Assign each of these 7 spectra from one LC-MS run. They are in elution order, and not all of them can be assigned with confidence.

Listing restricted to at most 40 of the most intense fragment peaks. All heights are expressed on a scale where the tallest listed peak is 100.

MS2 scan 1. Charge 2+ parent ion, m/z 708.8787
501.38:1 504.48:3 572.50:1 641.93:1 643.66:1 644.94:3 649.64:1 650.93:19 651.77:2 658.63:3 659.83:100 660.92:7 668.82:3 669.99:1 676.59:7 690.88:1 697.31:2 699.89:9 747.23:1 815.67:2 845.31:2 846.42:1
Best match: [+229.1629]-ATVAS[+79.9663]SSQK[+229.1629]
ID confidence: 35%
Competing matches: [+229.1629]-ATVASSS[+79.9663]QK[+229.1629] (30%); [+229.1629]-ATVASS[+79.9663]SQK[+229.1629] (25%)
Interpreted peaks (best match): 504.48 -> y2 | 815.67 -> b7-H3PO4 | 659.83 -> precursor-H3PO4^2 | 699.89 -> precursor-H2O^2

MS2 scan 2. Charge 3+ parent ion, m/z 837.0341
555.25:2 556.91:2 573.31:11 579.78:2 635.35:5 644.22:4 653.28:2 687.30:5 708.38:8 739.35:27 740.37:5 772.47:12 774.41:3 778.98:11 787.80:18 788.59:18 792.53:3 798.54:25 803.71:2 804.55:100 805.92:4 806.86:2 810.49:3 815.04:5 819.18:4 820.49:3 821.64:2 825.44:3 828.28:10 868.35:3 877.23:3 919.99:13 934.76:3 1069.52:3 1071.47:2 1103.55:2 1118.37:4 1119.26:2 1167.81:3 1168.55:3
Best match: [+229.1629]-VASAESC[+57.0215]HSEQQEPS[+79.9663]PTAER
ID confidence: 95%
Competing matches: [+229.1629]-VASAESC[+57.0215]HSEQQEPSPT[+79.9663]AER (5%)
Modifications: a TMT 6/10/11-plex tag on the N-terminus, carbamidomethylation on C7 and phosphorylation on S15
Intensity explained: 56%
Interpreted peaks (best match): 573.31 -> y5 | 687.30 -> b5 | 774.41 -> b6 | 1071.47 -> b8 | 708.38 -> b11^2 | 772.47 -> b12^2 | 1103.55 -> b18^2 | 919.99 -> b15-H3PO4^2 | 739.35 -> y7-H3PO4 or y13-H3PO4^2 | 828.28 -> b13-H2O^2 or b13-NH3^2 | 804.55 -> precursor-H3PO4^3

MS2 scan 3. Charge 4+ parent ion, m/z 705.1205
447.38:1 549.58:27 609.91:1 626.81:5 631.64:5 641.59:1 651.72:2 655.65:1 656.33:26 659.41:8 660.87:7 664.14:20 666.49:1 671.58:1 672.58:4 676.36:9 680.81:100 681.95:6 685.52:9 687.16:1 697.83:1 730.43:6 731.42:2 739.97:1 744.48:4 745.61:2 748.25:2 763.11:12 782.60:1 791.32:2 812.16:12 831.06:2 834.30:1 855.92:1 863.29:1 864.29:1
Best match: [+229.1629]-SPGEAK[+229.1629]S[+79.9663]PAEAK[+229.1629]S[+79.9663]PGEAK[+229.1629]
ID confidence: 65%
Competing matches: [+229.1629]-S[+79.9663]PGEAK[+229.1629]SPAEAK[+229.1629]S[+79.9663]PGEAK[+229.1629] (30%)
Interpreted peaks (best match): 730.43 -> y5 | 812.16 -> y11^2 | 791.32 -> b16^3 | 763.11 -> y11-H3PO4^2 | 549.58 -> b7-H3PO4^2 | 680.81 -> precursor-H3PO4^4 | 731.42 -> y5 M+1

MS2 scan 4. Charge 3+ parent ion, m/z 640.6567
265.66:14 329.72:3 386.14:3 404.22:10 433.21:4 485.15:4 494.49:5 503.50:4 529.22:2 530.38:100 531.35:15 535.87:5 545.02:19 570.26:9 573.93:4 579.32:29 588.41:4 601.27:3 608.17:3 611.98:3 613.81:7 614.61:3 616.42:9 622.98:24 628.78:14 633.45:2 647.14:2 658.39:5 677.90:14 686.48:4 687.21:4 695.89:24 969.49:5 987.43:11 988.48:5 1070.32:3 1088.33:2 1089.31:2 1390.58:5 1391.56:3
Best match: [+229.1629]-AMSTT[+79.9663]SVTSSQPGK[+229.1629]
ID confidence: 25%
Competing matches: [+229.1629]-AMS[+79.9663]TTSVTSSQPGK[+229.1629] (25%); [+229.1629]-AMST[+79.9663]TSVTSSQPGK[+229.1629] (20%); [+229.1629]-AMSTTS[+79.9663]VTSSQPGK[+229.1629] (15%)
Interpreted peaks (best match): 433.21 -> y2 | 530.38 -> y3 | 265.66 -> y3^2 | 658.39 -> y4 | 329.72 -> y4^2 | 987.43 -> b7 | 494.49 -> b7^2 | 1088.33 -> b8 | 545.02 -> b8^2 | 588.41 -> b9^2 | 1390.58 -> b11 | 969.49 -> b7-H2O | 485.15 -> b7-H2O^2 | 535.87 -> b8-H2O^2 | 579.32 -> b9-H2O^2 | 622.98 -> b10-H2O^2 | 404.22 -> a2 | 695.89 -> b11^2 or y12-H3PO4^2 | 531.35 -> y3 M+1 | 988.48 -> b7 M+1 | 1391.56 -> b11 M+1

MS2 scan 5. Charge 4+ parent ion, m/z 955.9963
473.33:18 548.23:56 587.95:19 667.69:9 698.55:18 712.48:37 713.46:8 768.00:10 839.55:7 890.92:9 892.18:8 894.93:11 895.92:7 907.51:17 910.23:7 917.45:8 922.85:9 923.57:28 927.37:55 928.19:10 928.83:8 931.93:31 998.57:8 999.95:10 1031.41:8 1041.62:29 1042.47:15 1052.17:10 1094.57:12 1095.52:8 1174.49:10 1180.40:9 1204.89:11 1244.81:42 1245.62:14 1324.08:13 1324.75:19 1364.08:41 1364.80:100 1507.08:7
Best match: [+229.1629]-LPEDDEPPARPPAPAGAS[+79.9663]PLAEPAAPPSTPAAPK[+229.1629]
ID confidence: 80%
Competing matches: [+229.1629]-LPEDDEPPARPPAPAGASPLAEPAAPPST[+79.9663]PAAPK[+229.1629] (5%); other (15%)
Interpreted peaks (best match): 473.33 -> y2 | 712.48 -> y5 | 1094.57 -> y9 | 548.23 -> y9^2 | 667.69 -> y12^2 | 892.18 -> b15^2 | 1180.40 -> b21^2 | 1244.81 -> b22^2 | 1364.08 -> b25^2 | 910.23 -> b6-H2O | 931.93 -> precursor-H3PO4^4 | 713.46 -> y5 M+1

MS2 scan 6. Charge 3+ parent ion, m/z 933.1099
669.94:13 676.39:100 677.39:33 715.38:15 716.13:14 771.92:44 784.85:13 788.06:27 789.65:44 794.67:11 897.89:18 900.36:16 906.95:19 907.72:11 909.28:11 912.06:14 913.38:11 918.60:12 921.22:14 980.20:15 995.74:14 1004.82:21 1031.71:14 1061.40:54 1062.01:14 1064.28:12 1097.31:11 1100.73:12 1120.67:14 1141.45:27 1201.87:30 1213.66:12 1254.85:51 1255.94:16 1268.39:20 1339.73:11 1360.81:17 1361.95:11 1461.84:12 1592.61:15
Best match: [+229.1629]-LSY[+79.9663]ASAESLETMSEAELPLGFSR
ID confidence: 50%
Competing matches: [+229.1629]-LSYAS[+79.9663]AESLETMSEAELPLGFSR (15%); [+229.1629]-LS[+79.9663]YASAESLETMSEAELPLGFSR (15%); other (20%)
Interpreted peaks (best match): 676.39 -> y6 | 789.65 -> y7 | 918.60 -> y8 | 1031.71 -> b7 | 1360.81 -> b10 | 1461.84 -> b11 | 1061.40 -> b17^2 | 1213.66 -> b9-H2O | 788.06 -> b12-H2O^2 | 1100.73 -> y10-H2O or b8-H2O | 677.39 -> y6 M+1 | 1361.95 -> b10 M+1

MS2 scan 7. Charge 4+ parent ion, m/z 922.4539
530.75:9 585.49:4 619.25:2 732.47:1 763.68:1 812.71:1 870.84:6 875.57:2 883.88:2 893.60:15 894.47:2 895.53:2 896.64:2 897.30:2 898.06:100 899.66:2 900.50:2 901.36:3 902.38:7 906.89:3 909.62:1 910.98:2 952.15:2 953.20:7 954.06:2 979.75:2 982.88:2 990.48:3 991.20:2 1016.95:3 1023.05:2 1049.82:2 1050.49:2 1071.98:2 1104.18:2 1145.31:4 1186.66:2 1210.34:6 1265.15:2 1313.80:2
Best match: [+229.1629]-FK[+229.1629]GPGDTSNFDDYEEEEIRVS[+79.9663]INEK[+229.1629] via the M+1 peak
ID confidence: 90%
Modifications: a TMT 6/10/11-plex tag on the N-terminus, a TMT 6/10/11-plex tag on K2, phosphorylation on S21 and a TMT 6/10/11-plex tag on K25
Intensity explained: 54%
Interpreted peaks: 530.75 -> b6^2 | 1210.34 -> b17^2 | 585.49 -> y8-H3PO4^2 | 898.06 -> precursor-H3PO4^4

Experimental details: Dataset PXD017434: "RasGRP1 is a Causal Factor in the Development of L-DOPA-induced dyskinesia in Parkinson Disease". This sample is of Mus musculus origin. Conditions of this sample: material: striatum; treatment: L-DOPA; extract: phosphopeptide enrichment (Fe-NTA). Proteolytic enzyme: trypsin. Spectra from Orbitrap Fusion, fragmentation method CID. The fragment scans are low resolution (about ±0.5 m/z).